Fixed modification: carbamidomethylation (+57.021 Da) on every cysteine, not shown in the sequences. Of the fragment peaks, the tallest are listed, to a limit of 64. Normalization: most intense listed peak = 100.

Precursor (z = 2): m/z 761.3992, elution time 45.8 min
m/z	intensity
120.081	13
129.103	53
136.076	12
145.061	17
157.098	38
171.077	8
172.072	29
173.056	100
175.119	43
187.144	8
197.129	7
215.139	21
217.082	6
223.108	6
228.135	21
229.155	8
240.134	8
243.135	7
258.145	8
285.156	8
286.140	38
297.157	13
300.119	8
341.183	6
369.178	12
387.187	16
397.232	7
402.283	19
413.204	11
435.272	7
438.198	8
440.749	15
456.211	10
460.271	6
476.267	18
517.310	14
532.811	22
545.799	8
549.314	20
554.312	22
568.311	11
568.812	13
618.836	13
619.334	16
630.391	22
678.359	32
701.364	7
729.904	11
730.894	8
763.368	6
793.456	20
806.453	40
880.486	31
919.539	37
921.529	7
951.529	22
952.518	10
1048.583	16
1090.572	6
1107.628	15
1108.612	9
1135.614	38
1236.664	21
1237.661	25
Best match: (carb)-ELTSELKENFIR, 99%
Calculated mass: 1520.7835 Da | Share of listed intensity explained: 53% | Backbone bonds with an ion: 10 of 11 | Source protein: Neutrophil gelatinase-associated lipocalin (LCN2, P80188) | Observed mass: 1520.784 Da | Stretches of unproven order: F10-I11
Fragment annotation:
173.06	b1
175.12	y1
806.45	y6
1135.61	y9
286.14	b2
919.54	y7
678.36	y5
1237.66	y10 isotope
1236.66	y10
215.14	LT internal
549.31	y4
145.06	a1
619.33	y10++ isotope
1048.58	y8
387.19	b3
618.84	y10++
568.81	y9++ isotope
120.08	immonium F
369.18	b3-H2O
568.31	y9++
456.21	b4-H2O
258.15	a2
187.14	LT-CO internal
197.13	LT-H2O internal
243.14	EL internal
435.27	y3
460.27	y7++
217.08	SE internal

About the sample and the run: The specimen is from Homo sapiens. Recorded for this sample: material: lung tissue; clinical group: lung squamous cell carcinoma tumor; method: label-free LC-MS/MS, Q Exactive, basic reversed-phase fractionation; fraction: bRPLC fraction 03. Digest: trypsin. Tandem mass spectra were obtained by HCD.